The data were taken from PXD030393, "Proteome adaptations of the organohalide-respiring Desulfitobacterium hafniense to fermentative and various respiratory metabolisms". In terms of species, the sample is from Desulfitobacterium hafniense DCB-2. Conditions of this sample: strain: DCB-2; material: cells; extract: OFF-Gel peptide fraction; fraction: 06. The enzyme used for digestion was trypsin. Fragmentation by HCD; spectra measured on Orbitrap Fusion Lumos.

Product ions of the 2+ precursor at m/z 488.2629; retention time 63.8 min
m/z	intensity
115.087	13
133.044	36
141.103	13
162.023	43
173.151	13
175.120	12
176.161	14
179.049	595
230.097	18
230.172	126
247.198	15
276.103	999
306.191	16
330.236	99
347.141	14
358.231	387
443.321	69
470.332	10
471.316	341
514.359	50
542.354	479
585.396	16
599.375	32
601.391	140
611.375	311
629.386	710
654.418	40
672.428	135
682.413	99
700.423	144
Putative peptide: (+229.16)-QLASAPC(+57.02) (confidence 99%)
Elemental formula: C38[13C]4H71N10[15N]O13S; Precursor mass error: +5.6 ppm; Protein: Oxidoreductase FAD/NAD(P)-binding domain protein (Dhaf_3502, B8FQ59); Position in protein: 9-15; Measured neutral mass: 974.511 Da; Termini: one end was not made by the enzyme
Marked peaks: y(2) at 276.103; b(4) at 629.386; y(1) at 179.049; b(3) at 542.354; b(1) at 358.231; b(2) at 471.316; b(4)-18 at 611.375; b(5) at 700.423; a(4) at 601.391; a(5) at 672.428; whole tag at 230.172; b(5)-18 at 682.413; a(1) at 330.236; a(2) at 443.321; a(3) at 514.359; imm(C(cam)) at 133.044; y(3) at 347.141